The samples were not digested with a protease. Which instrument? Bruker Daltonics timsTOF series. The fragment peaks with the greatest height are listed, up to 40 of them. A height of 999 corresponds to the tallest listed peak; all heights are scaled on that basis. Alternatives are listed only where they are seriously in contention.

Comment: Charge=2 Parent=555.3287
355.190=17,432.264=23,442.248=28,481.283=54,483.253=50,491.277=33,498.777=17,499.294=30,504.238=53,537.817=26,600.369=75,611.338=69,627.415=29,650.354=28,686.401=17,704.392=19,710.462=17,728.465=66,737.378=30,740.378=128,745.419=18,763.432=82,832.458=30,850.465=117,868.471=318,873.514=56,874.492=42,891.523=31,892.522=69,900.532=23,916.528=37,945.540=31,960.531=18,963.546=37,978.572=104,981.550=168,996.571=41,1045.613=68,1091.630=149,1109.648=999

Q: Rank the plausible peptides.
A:
  KLKEKTYSL (99%)

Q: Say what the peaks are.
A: 483.253 y4, 611.338 y5 +K, 740.378 y6 +E, 868.471 y7 +K, 981.550 y8 +L, 491.277 y8^2, 627.415 b5, 728.465 b6 +T, 891.523 b7 +Y, 978.572 b8 +S, 850.465 y7-H2O, 963.546 y8-H2O, 710.462 b6-H2O, 873.514 b7-H2O, 874.492 b7-NH3, 960.531 b8-H2O, 1109.648 precursor

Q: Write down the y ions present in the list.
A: y4, y5, y6, y7 and y8.

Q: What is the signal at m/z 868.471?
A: It is y7 at m/z 868.471: the last 7 residues (KEKTYSL), charge 1+.

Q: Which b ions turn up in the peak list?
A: b5, b6, b7 and b8.